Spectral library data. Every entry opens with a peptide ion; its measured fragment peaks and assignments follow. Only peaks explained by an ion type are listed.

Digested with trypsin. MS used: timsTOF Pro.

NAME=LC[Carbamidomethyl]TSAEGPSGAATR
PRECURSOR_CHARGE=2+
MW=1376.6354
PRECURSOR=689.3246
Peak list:
330.177 [5] [y7++]
475.262 [12] [y5]
543.762 [14] [y12-H2O++]
659.346 [39] [y7]
716.361 [83] [y8]
827.395 [7] [y9-H2O]
845.403 [100] [y9]
916.447 [26] [y10]
1003.478 [46] [y11]
1104.524 [94] [y12]
Chance of being right: 0.99